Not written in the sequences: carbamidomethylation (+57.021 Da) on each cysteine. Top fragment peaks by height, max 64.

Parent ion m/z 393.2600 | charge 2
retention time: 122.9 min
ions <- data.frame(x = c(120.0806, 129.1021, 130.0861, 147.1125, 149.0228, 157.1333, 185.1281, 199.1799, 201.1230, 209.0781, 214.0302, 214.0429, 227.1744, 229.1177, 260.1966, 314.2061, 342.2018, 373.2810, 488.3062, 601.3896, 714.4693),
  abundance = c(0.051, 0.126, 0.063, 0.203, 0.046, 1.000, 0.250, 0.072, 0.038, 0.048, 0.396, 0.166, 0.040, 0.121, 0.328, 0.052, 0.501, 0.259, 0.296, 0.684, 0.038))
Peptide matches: {"ALIDILK": "highly likely, 95%"}
Modified residues: none | Formula: C37H68N8O10 | Theoretical neutral mass: 784.5058 Da | Backbone bonds with an ion: 6 of 6 | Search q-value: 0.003 | Neutral mass: 784.505 Da
Labelled peaks: 129.1021 -> y1-H2O | 130.0861 -> y1-NH3 | 147.1125 -> y1 | 157.1333 -> a2 | 185.1281 -> b2 | 199.1799 -> int(LI-CO) | 201.1230 -> int(ID-CO) | 227.1744 -> int(LI) | 229.1177 -> int(ID) | 260.1966 -> y2 | 342.2018 -> int(LID) | 373.2810 -> y3 | 488.3062 -> y4 | 601.3896 -> y5 | 714.4693 -> y6

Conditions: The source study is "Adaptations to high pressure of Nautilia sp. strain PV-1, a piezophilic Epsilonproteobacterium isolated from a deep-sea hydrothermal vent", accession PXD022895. Species sampled: Nautilia sp. PV-1. Cells lysed in Laemmli buffer with sonication and urea, SDS-PAGE gel bands trypsin-digested, peptides desalted on a precolumn and separated on a 75 µm nano column; label-free spectral counting on Q Exactive HF with nanoelectrospray. Sample conditions: strain: PV-1; material: cells; genome: NZ_CP026530. Peptides were generated by digestion with trypsin. The experiment used Q Exactive HF as its mass spectrometer.